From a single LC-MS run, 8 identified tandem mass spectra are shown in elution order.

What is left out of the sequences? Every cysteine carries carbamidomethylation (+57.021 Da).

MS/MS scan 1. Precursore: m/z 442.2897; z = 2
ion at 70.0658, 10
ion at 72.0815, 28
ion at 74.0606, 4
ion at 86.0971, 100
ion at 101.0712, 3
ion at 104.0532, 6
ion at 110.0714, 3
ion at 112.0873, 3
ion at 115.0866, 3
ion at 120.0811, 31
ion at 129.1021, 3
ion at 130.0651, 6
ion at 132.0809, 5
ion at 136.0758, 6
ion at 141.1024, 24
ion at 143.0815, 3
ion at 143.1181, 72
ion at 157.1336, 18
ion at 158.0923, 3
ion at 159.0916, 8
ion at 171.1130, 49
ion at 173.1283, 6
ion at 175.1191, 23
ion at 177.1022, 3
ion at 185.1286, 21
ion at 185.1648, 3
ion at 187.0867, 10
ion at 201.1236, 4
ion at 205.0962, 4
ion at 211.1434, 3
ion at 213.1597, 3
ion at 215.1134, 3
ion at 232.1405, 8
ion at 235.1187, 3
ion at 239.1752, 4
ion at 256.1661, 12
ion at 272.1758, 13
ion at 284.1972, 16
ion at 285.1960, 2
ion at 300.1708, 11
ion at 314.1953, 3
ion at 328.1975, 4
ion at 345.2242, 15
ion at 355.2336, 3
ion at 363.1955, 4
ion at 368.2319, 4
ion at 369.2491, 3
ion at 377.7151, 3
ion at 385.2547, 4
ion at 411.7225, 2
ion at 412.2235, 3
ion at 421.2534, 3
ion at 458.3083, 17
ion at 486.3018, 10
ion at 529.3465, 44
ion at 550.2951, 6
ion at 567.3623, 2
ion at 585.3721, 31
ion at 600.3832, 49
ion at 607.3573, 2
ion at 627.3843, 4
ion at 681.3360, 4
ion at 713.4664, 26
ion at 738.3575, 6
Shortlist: {"AVLAAIIGR": 0.99}
Share of listed intensity explained: 67% | Protein match: phosphate acyltransferase (FRAAL5805, Q0RDM9) | Organism: Frankia alni
Interpreted peaks:
72.0815 V immonium
86.0971 L/I immonium
112.0873 R-NH3 immonium
115.0866 AA-CO internal
143.0815 AA internal
143.1181 a2
157.1336 LA-CO internal
158.0923 y1-NH3
171.1130 b2
175.1191 y1
185.1286 LA internal
185.1648 VL-CO internal
213.1597 VL internal
215.1134 y2-NH3
232.1405 y2
256.1661 LAA internal
284.1972 b3
328.1975 y3-NH3
345.2242 y3
355.2336 b4
369.2491 LAAI internal
458.3083 y4
529.3465 y5
600.3832 y6
713.4664 y7
Apparently also in the isolation window: FGMEVFR [z=2] - b2 205.0962, y3 421.2534, y4 550.2951, y5 681.3360, y6 738.3575

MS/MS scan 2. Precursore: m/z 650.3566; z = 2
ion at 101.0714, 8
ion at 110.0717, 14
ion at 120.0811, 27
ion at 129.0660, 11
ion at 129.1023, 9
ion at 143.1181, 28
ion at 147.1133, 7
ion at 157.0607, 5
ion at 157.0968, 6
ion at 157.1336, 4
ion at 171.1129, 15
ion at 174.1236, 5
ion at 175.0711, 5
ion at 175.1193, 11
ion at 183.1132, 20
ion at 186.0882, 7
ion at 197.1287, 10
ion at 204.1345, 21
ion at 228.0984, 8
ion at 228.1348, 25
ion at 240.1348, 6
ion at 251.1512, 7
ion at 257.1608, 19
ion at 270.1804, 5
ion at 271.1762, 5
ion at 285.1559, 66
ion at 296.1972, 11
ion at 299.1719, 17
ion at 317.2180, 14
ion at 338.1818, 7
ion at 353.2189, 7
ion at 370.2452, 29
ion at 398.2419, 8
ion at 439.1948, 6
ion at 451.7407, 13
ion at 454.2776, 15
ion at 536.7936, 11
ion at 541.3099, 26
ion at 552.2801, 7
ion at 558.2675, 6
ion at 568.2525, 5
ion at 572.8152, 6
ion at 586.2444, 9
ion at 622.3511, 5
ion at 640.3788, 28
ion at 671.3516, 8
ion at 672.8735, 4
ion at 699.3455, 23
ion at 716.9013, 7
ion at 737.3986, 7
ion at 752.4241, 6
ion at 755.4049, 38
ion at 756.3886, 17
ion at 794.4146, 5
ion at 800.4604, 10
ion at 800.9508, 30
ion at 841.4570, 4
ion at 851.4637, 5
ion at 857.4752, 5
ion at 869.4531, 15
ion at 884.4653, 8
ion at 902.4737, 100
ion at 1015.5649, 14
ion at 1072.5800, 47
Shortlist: {"GAVGIFDVSHLGK": 0.99}
Share of listed intensity explained: 68% | Protein match: Aminomethyltransferase (gcvT, Q0RFF6) | Organism: Frankia alni
Interpreted peaks:
101.0714 a2
110.0717 H immonium
120.0811 F immonium
129.0660 b2
129.1023 y1-H2O
143.1181 AV-CO internal
147.1133 y1
157.0968 VG internal
171.1129 AV internal
204.1345 y2
228.1348 b3
251.1512 HL internal
257.1608 a4
270.1804 VGI internal
285.1559 b4
317.2180 y3
338.1818 SHL internal
370.2452 a5
398.2419 b5
439.1948 DVSH internal
451.7407 y8 2+
454.2776 y4
536.7936 y10 2+
541.3099 y5
640.3788 y6
737.3986 y7-H2O
755.4049 y7
884.4653 y8-H2O
902.4737 y8
1015.5649 y9
1072.5800 y10

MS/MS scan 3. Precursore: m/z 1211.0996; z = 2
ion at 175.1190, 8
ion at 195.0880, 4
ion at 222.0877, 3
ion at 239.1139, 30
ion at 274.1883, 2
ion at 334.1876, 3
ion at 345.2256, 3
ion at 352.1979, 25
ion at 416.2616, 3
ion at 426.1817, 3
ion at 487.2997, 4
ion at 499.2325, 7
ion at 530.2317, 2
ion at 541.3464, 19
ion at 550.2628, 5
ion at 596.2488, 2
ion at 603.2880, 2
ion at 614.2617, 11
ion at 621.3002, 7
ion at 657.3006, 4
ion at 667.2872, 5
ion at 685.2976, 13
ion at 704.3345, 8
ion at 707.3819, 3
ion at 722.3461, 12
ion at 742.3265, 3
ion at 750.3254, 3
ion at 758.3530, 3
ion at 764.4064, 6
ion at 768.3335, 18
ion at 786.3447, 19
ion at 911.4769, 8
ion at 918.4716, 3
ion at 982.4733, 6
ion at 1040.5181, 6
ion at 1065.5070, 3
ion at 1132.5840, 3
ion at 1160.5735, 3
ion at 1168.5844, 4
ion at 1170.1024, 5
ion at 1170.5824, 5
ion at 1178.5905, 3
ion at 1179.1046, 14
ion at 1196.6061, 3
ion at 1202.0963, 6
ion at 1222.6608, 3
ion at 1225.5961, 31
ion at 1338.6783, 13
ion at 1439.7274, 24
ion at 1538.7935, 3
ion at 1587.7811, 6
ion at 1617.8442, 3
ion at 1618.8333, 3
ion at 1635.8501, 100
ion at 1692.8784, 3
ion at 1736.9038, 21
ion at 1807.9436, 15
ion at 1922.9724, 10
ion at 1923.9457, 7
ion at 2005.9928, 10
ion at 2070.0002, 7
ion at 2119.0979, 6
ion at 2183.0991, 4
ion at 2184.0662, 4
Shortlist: {"THLM(+15.99)DATPVTLGQEFGGYAAAVR": 0.99}
Share of listed intensity explained: 86% | Protein match: Fumarate hydratase class II (fumC, Q0RCP9) | Organism: Frankia alni
Interpreted peaks:
175.1190 y1
239.1139 b2
274.1883 y2
334.1876 b3-H2O
345.2256 y3
352.1979 b3
416.2616 y4
487.2997 y5
499.2325 b4
550.2628 b5-CH4SO
596.2488 b5-H2O
614.2617 b5
621.3002 b6-CH4SO
657.3006 a6
667.2872 b6-H2O
685.2976 b6
707.3819 y7
722.3461 b7-CH4SO
758.3530 a7
764.4064 y8
768.3335 b7-H2O
786.3447 b7
911.4769 y9
918.4716 b9-CH4SO
982.4733 b9
1040.5181 y10
1065.5070 b10-H2O
1160.5735 y22 2+
1168.5844 y11
1178.5905 b11-H2O
1179.1046 parent-CH4SO 2+
1196.6061 b11
1202.0963 parent-H2O 2+
1225.5961 y12
1338.6783 y13
1439.7274 y14
1538.7935 y15
1617.8442 y16-H2O
1618.8333 y16-NH3
1635.8501 y16
1736.9038 y17
1807.9436 y18
1922.9724 y19
2005.9928 y20-CH4SO
2070.0002 y20
2119.0979 y21-CH4SO
2183.0991 y21

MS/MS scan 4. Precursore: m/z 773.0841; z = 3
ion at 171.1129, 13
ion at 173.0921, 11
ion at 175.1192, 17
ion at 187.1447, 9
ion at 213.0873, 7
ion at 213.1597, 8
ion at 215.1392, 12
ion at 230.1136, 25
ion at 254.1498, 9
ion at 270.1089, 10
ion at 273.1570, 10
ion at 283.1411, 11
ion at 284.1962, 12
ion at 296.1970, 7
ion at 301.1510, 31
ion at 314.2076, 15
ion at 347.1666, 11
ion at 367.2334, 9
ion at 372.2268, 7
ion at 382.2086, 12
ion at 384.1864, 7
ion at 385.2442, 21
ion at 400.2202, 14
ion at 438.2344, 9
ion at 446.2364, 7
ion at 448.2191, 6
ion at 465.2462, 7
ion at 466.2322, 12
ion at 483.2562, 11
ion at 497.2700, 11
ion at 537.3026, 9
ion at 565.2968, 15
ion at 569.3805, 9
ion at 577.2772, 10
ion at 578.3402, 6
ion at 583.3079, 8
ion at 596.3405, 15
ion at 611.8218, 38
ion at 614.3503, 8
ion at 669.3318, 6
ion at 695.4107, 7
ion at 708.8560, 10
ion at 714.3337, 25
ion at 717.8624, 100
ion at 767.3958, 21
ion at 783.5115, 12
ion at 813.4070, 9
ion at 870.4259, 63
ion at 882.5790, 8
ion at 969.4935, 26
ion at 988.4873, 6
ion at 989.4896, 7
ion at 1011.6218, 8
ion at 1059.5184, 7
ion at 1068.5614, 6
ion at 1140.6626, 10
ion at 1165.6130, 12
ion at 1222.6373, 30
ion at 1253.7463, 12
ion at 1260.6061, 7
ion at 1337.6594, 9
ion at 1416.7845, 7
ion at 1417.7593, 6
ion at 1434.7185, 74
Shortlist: {"TAGAVTLVAVPDGPVVGVHMVGDR": 0.99}
Share of listed intensity explained: 84% | Protein match: Dihydrolipoyl dehydrogenase (lpdA, Q0RFF4) | Organism: Frankia alni
Interpreted peaks:
171.1129 AV internal
173.0921 b2
175.1192 y1
187.1447 TL-CO internal
213.0873 PD internal
213.1597 LV internal
215.1392 TL internal
230.1136 b3
254.1498 GPV internal
270.1089 PDG internal
273.1570 a4
283.1411 b4-H2O
284.1962 LVA internal
296.1970 PVV internal
301.1510 b4
314.2076 VTL internal
347.1666 y3
367.2334 VAVP internal
372.2268 a5
382.2086 b5-H2O
385.2442 AVTL internal
400.2202 b5
446.2364 y4
466.2322 PDGPV internal
483.2562 b6-H2O
565.2968 PDGPVV internal
577.2772 y5
583.3079 y11 2+
596.3405 b7-H2O
611.8218 y12 2+
614.3503 b7
669.3318 y13 2+
695.4107 b8-H2O
708.8560 y14-H2O 2+
714.3337 y6
717.8624 y14 2+
767.3958 y15 2+
813.4070 y7
870.4259 y8
969.4935 y9
1068.5614 y10
1165.6130 y11
1222.6373 y12
1337.6594 y13
1434.7185 y14

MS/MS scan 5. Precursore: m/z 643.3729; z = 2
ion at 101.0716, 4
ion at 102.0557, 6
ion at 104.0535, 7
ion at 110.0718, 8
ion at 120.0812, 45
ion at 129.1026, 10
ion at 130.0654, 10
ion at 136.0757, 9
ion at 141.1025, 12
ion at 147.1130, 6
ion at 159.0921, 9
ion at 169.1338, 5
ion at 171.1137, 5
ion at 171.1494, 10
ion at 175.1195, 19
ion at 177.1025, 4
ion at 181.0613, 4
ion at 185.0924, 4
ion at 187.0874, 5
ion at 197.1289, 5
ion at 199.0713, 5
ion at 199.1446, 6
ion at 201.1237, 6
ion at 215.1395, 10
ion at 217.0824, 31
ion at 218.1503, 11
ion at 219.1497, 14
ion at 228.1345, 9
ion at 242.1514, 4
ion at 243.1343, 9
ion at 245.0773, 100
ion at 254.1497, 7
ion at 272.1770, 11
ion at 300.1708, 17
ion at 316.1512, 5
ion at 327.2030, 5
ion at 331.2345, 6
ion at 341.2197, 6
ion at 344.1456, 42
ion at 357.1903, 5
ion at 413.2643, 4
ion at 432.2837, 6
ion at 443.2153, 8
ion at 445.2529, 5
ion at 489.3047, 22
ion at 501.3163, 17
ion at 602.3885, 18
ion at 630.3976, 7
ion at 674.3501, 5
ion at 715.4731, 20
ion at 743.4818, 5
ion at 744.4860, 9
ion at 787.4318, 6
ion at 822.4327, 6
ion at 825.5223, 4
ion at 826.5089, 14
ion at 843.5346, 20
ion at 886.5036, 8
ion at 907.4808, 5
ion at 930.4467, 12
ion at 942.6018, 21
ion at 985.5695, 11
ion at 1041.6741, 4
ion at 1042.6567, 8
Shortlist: {"DEVVQLIGTIAK": 0.99}
Share of listed intensity explained: 58% | Protein match: Chaperone protein HtpG (htpG, Q0RIP0) | Organism: Frankia alni
Interpreted peaks:
101.0716 Q immonium
102.0557 E immonium
129.1026 y1-H2O
147.1130 y1
171.1137 IG internal
171.1494 VV-CO internal
197.1289 TI-H2O internal
199.1446 VV internal
201.1237 y2-NH3
215.1395 TI internal
217.0824 a2
218.1503 y2
228.1345 VQ internal
242.1514 QL internal
245.0773 b2
316.1512 a3
327.2030 VVQ internal
331.2345 y3
341.2197 VQL internal
344.1456 b3
413.2643 y8-H2O 2+
432.2837 y4
443.2153 b4
489.3047 y5
602.3885 y6
715.4731 y7
825.5223 y8-H2O
826.5089 y8-NH3
843.5346 y8
942.6018 y9
1041.6741 y10
Apparently also in the isolation window: LWVVIDEAALR [z=2] - y1 175.1195, b2 300.1708, y6 674.3501, y7 787.4318, y8 886.5036, y9 985.5695

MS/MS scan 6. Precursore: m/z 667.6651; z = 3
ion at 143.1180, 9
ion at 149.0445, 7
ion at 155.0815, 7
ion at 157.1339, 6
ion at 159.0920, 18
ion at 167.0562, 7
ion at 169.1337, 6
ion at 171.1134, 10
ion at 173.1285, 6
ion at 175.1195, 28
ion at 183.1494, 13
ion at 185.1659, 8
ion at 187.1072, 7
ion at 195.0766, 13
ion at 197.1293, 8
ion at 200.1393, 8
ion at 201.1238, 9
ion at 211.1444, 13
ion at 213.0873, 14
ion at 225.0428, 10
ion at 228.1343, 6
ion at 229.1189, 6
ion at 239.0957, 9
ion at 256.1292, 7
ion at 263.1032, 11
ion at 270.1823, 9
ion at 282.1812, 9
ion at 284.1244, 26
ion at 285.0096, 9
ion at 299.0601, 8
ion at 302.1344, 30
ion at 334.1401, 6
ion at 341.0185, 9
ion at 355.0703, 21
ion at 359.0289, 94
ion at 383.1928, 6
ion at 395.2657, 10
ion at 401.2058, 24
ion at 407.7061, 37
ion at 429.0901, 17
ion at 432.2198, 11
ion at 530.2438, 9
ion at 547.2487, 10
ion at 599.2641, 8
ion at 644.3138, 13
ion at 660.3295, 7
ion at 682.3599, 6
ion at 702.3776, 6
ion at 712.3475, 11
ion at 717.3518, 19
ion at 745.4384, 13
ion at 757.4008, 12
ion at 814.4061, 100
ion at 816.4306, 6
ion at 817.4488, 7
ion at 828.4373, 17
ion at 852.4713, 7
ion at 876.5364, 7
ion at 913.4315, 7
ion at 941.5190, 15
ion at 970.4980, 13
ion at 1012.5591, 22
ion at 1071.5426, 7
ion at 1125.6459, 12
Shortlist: {"(+42.01)-TSAVESIEATGVPGLDEAGR": 0.99}
Share of listed intensity explained: 40% | Protein match: NADH dehydrogenase/NAD(P)H nitroreductase (FRAAL5471, Q0REK4) | Organism: Frankia alni
Interpreted peaks:
175.1195 y1
213.0873 b2-H2O
284.1244 b3-H2O
302.1344 b3
383.1928 b4-H2O
401.2058 b4
407.7061 y8 2+
432.2198 y4
530.2438 b5
547.2487 y5
599.2641 b6-H2O
660.3295 y6
712.3475 b7-H2O
717.3518 y7
814.4061 y8
970.4980 y10
1071.5426 y11
Apparently also in the isolation window: LPIALALGWPER [z=2] - b2 211.1444, b4 395.2657, y5 644.3138, y6 757.4008, y7 828.4373, y8 941.5190, y9 1012.5591, y10 1125.6459

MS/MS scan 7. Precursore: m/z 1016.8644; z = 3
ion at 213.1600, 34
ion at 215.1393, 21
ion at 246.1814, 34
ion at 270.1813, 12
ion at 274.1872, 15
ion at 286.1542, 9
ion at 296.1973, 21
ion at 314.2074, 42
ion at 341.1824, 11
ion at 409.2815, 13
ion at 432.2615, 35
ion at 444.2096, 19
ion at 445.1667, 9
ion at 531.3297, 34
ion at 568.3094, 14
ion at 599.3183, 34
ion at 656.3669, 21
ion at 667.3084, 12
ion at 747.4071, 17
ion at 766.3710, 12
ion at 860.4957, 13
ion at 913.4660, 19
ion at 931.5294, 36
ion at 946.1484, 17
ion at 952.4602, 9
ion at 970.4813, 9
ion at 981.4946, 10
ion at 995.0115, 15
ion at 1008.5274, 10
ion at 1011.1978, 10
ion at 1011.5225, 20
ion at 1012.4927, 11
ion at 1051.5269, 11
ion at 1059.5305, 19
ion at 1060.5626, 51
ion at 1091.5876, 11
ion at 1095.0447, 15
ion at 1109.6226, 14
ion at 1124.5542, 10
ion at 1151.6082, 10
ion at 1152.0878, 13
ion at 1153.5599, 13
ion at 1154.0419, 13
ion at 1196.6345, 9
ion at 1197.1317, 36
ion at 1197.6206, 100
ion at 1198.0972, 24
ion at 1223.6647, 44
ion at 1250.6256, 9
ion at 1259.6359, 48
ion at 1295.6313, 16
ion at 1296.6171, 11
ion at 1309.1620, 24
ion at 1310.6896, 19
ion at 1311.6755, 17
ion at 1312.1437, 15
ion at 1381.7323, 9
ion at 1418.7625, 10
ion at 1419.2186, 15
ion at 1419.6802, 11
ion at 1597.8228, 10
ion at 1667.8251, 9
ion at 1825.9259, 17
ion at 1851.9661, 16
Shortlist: {"VITLNDPDKLNPMTDALHEALTDVWVK": 0.99}
Share of listed intensity explained: 75% | Protein match: Enoyl-CoA hydratase (FRAAL5483, Q0REJ3) | Organism: Frankia alni
Interpreted peaks:
213.1600 b2
215.1393 IT internal
246.1814 y2
286.1542 VW internal
296.1973 b3-H2O
314.2074 b3
341.1824 PDK internal
409.2815 b4-H2O
432.2615 y3
444.2096 TLND internal
531.3297 y4
568.3094 PDKLN internal
599.3183 y10 2+
656.3669 b6
747.4071 y6
860.4957 y7
913.4660 y16 2+
931.5294 y8
946.1484 y25 3+
970.4813 y17 2+
995.0115 b18 2+
1011.1978 parent-NH3 3+
1059.5305 b19 2+
1060.5626 y9
1095.0447 b20 2+
1109.6226 b10
1151.6082 b21 2+
1197.1317 y21 2+
1197.6206 y10
1223.6647 b11
1250.6256 b23-H2O 2+
1259.6359 b23 2+
1309.1620 b24 2+
1310.6896 y11
1381.7323 y12
1597.8228 y14
1667.8251 b15
1825.9259 y16
1851.9661 b17

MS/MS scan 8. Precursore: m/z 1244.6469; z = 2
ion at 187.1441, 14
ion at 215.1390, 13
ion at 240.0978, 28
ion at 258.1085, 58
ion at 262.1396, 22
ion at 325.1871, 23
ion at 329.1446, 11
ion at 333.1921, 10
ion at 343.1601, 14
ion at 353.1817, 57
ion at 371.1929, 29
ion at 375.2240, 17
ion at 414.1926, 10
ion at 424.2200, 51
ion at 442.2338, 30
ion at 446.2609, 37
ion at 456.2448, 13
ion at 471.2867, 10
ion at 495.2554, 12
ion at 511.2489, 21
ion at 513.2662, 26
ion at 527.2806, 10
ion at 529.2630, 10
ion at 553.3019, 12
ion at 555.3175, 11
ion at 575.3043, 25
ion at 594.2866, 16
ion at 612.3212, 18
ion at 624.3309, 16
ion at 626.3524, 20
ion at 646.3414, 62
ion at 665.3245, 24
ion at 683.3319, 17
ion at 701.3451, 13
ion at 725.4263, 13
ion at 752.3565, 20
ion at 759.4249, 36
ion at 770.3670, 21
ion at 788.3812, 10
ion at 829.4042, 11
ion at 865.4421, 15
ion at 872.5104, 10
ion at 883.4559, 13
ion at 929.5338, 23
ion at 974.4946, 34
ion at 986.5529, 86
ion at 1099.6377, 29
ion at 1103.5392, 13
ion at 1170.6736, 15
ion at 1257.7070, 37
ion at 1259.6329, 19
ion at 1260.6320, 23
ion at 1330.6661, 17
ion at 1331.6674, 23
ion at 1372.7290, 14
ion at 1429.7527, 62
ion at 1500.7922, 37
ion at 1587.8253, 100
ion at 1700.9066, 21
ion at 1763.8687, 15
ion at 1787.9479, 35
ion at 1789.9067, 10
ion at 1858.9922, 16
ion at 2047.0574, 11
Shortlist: {"EQIASTASISAGDSAIGGLIAEALDK": 0.99}
Share of listed intensity explained: 68%
Interpreted peaks:
240.0978 b2-H2O
258.1085 b2
262.1396 y2
353.1817 b3-H2O
371.1929 b3
375.2240 y3
424.2200 b4-H2O
442.2338 b4
446.2609 y4
511.2489 b5-H2O
529.2630 b5
575.3043 y5
646.3414 y6
683.3319 b7-H2O
701.3451 b7
759.4249 y7
770.3670 b8-H2O
788.3812 b8
872.5104 y8
883.4559 b9-H2O
929.5338 y9
986.5529 y10
1099.6377 y11
1170.6736 y12
1257.7070 y13
1372.7290 y14
1429.7527 y15
1500.7922 y16
1587.8253 y17
1700.9066 y18
1787.9479 y19
1858.9922 y20
2047.0574 y22

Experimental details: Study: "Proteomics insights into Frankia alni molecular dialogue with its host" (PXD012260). This sample is of Frankia alni ACN14a origin. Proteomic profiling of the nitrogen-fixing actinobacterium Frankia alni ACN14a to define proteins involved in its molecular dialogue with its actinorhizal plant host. Sample details: strain: ACN14a. Cleavage enzyme: trypsin. Instrument: Q Exactive.